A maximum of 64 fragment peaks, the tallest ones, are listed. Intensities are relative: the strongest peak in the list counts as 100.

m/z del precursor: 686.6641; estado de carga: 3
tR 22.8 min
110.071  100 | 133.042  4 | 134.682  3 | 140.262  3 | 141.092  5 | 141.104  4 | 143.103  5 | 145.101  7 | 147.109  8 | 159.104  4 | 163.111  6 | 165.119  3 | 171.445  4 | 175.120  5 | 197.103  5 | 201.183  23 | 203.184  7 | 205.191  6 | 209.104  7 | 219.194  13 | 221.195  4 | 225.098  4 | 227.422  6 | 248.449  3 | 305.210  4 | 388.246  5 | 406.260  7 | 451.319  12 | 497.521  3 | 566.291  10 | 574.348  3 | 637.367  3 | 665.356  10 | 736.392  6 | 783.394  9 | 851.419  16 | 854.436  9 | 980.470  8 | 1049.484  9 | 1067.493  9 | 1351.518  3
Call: (+304.21)-TC(+57.02)VADESHAGC(+57.02)DK(+304.21)
Assignment confidence: 99%
Alternatives: none
PTMs: an iTRAQ 8-plex tag on the N-terminus, carbamidomethylation on C2, carbamidomethylation on C11 and an iTRAQ 8-plex tag on K13; Mass error: -3.0 ppm; Share of listed intensity explained: 64%; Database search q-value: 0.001; Observed mass: 2056.970 Da
Annotated peaks:
110.071  100 (imm H) | 133.042  4 (imm C(cam)) | 134.682  3 (unassigned) | 140.262  3 (unassigned) | 141.092  5 (unassigned) | 141.104  4 (unassigned) | 143.103  5 (unassigned) | 145.101  7 (unassigned) | 147.109  8 (unassigned) | 159.104  4 (unassigned) | 163.111  6 (unassigned) | 165.119  3 (unassigned) | 171.445  4 (unassigned) | 175.120  5 (unassigned) | 197.103  5 (SH-CO internal) | 201.183  23 (unassigned) | 203.184  7 (unassigned) | 205.191  6 (unassigned) | 209.104  7 (HA internal) | 219.194  13 (unassigned) | 221.195  4 (unassigned) | 225.098  4 (SH internal) | 227.422  6 (unassigned) | 248.449  3 (unassigned) | 305.210  4 (intact tag) | 388.246  5 (unassigned) | 406.260  7 (b1+) | 451.319  12 (y1+) | 497.521  3 (unassigned) | 566.291  10 (b2+) | 574.348  3 (unassigned) | 637.367  3 (a3+) | 665.356  10 (b3+) | 736.392  6 (b4+) | 783.394  9 (y4+) | 851.419  16 (b5+) | 854.436  9 (y5+) | 980.470  8 (b6+) | 1049.484  9 (b7-H2O+) | 1067.493  9 (b7+) | 1351.518  3 (unassigned)

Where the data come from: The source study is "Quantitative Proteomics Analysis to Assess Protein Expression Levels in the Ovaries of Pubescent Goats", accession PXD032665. Taxon: Capra hircus. Conditions of this sample: strain: Anhui white goat; material: ovary; itraq mix: prepubertal and pubertal ovaries. The peptides come from proteins digested with trypsin. The data come from Q Exactive HF.